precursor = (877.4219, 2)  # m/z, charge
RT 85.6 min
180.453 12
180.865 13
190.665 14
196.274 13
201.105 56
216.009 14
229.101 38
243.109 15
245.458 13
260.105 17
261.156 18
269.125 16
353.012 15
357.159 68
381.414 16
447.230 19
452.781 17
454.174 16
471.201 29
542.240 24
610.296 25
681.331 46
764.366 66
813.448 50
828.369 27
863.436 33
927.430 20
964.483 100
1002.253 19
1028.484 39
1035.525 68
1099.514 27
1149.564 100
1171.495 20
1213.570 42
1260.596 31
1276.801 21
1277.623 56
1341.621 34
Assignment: LAPMQNATVM[+15.9949]AYNASR (very high)
Mass error: +0.3 ppm | Taxon: Chlorobaculum tepidum | Residues the ladder does not order: L1-M4, N13-R16
Ions assigned: 447.230 = y4 | 610.296 = y5 | 681.331 = y6 | 828.369 = y7 | 927.430 = y8 | 1028.484 = y9 | 1099.514 = y10 | 1213.570 = y11 | 1341.621 = y12 | 764.366 = y7-CH4SO | 863.436 = y8-CH4SO | 964.483 = y9-CH4SO | 1035.525 = y10-CH4SO | 1149.564 = y11-CH4SO | 1277.623 = y12-CH4SO | 357.159 = int. PMQ | 471.201 = int. PMQN | 542.240 = int. PMQNA

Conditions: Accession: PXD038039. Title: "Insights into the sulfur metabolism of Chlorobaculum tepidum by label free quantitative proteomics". Species of origin: Chlorobaculum tepidum TLS. Recorded for this sample: material: whole cell lysate; time: 40 hours post incubation. Enzyme used for proteolysis: trypsin. Method used for fragmentation: HCD.